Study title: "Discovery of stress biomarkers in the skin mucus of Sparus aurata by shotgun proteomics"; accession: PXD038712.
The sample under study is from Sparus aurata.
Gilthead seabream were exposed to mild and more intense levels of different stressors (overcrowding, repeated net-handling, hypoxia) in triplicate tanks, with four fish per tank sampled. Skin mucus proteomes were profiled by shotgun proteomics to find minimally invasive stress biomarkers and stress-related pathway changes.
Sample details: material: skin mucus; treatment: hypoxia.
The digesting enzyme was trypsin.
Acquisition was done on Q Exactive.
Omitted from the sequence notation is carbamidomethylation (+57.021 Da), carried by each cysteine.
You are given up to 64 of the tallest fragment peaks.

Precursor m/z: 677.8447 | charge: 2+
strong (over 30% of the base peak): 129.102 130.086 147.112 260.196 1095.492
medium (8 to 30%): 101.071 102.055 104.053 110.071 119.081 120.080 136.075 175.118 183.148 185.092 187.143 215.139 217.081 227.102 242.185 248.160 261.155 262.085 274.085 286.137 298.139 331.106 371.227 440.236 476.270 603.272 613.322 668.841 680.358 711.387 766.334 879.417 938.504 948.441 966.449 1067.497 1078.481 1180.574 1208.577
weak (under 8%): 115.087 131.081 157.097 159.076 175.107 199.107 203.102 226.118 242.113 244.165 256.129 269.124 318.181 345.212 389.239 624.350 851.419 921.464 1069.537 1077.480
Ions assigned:
147.112  y1
260.196  y2
389.239  y3
476.270  y4
1069.537  y9
613.322  y10++
603.272  b5
766.334  b6
879.417  b7
966.449  b8
1095.492  b9
1208.577  b10
129.102  y1-H2O
130.086  y1-NH3
242.185  y2-H2O
371.227  y3-H2O
269.124  b2-NH3
948.441  b8-H2O
1077.480  b9-H2O
102.055  a1
851.419  a7
1067.497  a9
1180.574  a10
668.841  precursor-H2O++
217.081  internal SE
136.075  immonium Y
Match: ERSTEYLSELK, 99%
Chemical formula: C58H95N15O22; Theoretical neutral mass: 1353.6776 Da; Precursor error: -2.0 ppm; Matched intensity: 62%; Cleavages seen: 8 of 10; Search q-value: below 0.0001; Species: Sparus aurata; Precursor neutral mass: 1353.675 Da